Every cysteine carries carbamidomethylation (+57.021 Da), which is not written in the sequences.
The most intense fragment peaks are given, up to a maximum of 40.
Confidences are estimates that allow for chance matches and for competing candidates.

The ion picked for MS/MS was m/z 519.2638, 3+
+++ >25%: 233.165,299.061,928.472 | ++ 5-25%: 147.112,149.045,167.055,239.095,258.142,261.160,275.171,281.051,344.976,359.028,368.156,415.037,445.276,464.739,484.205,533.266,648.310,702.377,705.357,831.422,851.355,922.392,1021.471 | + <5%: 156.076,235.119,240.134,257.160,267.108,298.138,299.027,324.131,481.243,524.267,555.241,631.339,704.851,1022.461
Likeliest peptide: FITEHPEAADAVQK
Reliability: very strong, 99%
Other candidates: -
Mods: none
Elemental formula: C69H106N18O23
Intensity explained: 44%
Bonds covered: 10 of 13
From protein: ABC transporter, membrane spanning protein (appC, Q6ML29)
Marked peaks:
a2 233.17
y9 928.47
internal-TEH 368.16
y12²⁺ 648.31
y2-NH3 258.14
y10²⁺ 533.27
y9²⁺ 464.74
y2 275.17
y1 147.11
y8 831.42
y4 445.28
b2 261.16
internal-PEAAD 484.21
y7 702.38
internal-PEAADA 555.24
y2-H2O 257.16
internal-PEA 298.14
y13²⁺ 704.85
y6 631.34
y10-H2O²⁺ 524.27

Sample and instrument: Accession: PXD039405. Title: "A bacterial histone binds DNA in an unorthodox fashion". Experimental condition: organism: Bdellovibrio bacteriovorus; material: cells; extract: whole cell extract; method: Q Exactive, HCD, 120 min gradient. Protease used: trypsin. Precursor fragmentation: HCD.